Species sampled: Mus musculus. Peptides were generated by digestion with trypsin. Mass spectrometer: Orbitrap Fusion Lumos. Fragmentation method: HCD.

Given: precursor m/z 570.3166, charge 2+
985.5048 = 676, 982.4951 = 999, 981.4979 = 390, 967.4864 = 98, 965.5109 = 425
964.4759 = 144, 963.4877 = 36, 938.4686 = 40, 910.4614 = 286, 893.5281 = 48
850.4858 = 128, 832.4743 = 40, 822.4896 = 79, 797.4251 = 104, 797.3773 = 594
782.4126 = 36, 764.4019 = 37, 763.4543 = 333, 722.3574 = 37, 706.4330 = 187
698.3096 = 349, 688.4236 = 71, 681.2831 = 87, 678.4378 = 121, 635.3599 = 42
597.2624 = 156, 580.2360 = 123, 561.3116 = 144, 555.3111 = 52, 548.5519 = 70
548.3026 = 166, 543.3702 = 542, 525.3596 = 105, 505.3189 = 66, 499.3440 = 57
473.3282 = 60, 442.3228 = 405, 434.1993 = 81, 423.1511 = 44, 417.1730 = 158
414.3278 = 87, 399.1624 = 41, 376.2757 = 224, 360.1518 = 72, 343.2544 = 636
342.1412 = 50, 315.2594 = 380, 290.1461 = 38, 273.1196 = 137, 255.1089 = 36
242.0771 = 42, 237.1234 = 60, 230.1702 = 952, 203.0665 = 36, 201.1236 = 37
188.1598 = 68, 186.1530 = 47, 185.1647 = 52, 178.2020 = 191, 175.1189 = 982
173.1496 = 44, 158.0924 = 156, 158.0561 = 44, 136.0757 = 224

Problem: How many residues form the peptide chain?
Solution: The peptide has 8 residues.

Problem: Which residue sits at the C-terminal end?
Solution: R, that is, arginine.

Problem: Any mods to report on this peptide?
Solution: Yes; a TMT 6/10/11-plex tag on the N-terminus.

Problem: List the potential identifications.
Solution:
1. (tmt)-LVTYGSDR [firm]

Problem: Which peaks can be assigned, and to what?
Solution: {"175.12": "y1", "230.17": "whole tag", "343.25": "b1", "797.38": "y7", "543.37": "b3", "965.51": "b7", "442.32": "b2", "315.26": "a1", "698.31": "y6", "763.45": "b5", "136.08": "imm. Y", "706.43": "b4", "417.17": "y4-NH3", "597.26": "y5", "158.09": "y1-NH3", "561.31": "p-H2O 2+", "273.12": "y2-NH3", "850.49": "b6", "580.24": "y5-NH3", "678.44": "a4", "525.36": "b3-H2O", "414.33": "a2", "681.28": "y6-NH3", "434.20": "y4", "822.49": "a6", "360.15": "y3-NH3", "688.42": "b4-H2O", "423.15": "internal YGSD", "832.47": "b6-H2O", "290.15": "y2", "201.12": "internal VT", "203.07": "internal SD"}